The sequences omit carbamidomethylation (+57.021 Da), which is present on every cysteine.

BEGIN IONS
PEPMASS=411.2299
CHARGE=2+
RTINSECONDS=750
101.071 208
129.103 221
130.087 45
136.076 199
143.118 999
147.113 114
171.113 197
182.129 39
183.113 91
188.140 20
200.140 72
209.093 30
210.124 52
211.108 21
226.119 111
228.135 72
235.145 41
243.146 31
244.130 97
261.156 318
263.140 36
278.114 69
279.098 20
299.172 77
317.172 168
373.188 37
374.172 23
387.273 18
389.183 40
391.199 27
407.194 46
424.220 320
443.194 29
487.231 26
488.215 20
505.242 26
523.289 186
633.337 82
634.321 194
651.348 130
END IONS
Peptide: GLQVYNK (firm, 99%)
Modifications: none; Formula: C37H60N10O11; Error: +1.1 ppm; Explained intensity: 82%; Bond coverage: 5 of 6; Protein: CD59 glycoprotein (CD59, P13987); Species: Homo sapiens; Cleavage: one end was not made by the enzyme; Order not fixed by the main ion series: G1-L2
Peak labels:
m/z 101.071: Imm-Q
m/z 129.103: y1-H2O
m/z 130.087: y1-NH3
m/z 136.076: Imm-Y
m/z 143.118: a2
m/z 147.113: y1
m/z 171.113: b2
m/z 200.140: int QV-CO
m/z 228.135: int QV
m/z 235.145: int VY-CO
m/z 243.146: y2-H2O
m/z 244.130: y2-NH3
m/z 261.156: y2
m/z 263.140: int VY
m/z 278.114: int YN
m/z 299.172: b3
m/z 391.199: int QVY
m/z 407.194: y3-NH3
m/z 424.220: y3
m/z 505.242: int QVYN
m/z 523.289: y4
m/z 634.321: y5-NH3
m/z 651.348: y5

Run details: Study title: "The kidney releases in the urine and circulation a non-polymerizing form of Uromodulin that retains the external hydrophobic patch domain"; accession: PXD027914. Biological source: Homo sapiens. The sample: method: Orbitrap Fusion Lumos, trypsin digest, EThcD. The enzyme used for digestion was trypsin. How were the ions fragmented? By HCD.